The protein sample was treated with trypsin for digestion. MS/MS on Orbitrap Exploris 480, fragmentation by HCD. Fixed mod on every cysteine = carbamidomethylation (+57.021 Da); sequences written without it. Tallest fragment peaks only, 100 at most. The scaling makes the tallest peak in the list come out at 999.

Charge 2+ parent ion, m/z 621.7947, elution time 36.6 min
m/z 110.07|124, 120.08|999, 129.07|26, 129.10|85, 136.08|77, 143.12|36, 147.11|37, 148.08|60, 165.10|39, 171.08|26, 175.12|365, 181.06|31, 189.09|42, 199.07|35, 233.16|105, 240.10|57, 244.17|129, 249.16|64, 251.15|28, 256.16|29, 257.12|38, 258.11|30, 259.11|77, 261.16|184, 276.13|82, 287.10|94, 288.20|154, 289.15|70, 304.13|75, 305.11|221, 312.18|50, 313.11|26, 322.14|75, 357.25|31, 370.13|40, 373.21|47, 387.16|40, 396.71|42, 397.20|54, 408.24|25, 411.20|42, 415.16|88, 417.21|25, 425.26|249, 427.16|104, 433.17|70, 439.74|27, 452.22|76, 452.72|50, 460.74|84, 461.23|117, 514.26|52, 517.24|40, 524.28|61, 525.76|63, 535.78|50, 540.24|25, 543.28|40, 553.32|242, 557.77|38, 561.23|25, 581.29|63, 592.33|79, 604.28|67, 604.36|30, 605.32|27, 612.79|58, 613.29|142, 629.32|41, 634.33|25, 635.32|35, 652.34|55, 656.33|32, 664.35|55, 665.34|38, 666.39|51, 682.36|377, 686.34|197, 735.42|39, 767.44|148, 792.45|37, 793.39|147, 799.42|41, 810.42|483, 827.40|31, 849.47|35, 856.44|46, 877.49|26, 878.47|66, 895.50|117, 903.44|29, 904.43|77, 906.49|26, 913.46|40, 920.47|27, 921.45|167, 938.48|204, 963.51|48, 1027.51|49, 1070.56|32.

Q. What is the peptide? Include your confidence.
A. {"[+27.9949]-EFQQEQHLR": 0.85}

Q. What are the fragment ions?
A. 110.07 imm H | 120.08 imm F | 175.12 y1 | 240.10 int QE-H2O | 251.15 int HL | 257.12 int QQ | 258.11 int QE | 276.13 int FQ | 287.10 b2-H2O | 288.20 y2 | 305.11 b2 | 396.71 y6-H2O^2 | 397.20 y6-NH3^2 | 408.24 y3-NH3 | 415.16 b3-H2O | 425.26 y3 | 433.17 b3 | 460.74 y7-H2O^2 | 461.23 y7-NH3^2 | 543.28 y8^2 | 553.32 y4 | 561.23 b4 | 612.79 parent-H2O^2 | 613.29 parent-NH3^2 | 664.35 y5-H2O | 665.34 y5-NH3 | 682.36 y5 | 793.39 y6-NH3 | 810.42 y6 | 920.47 y7-H2O | 921.45 y7-NH3 | 938.48 y7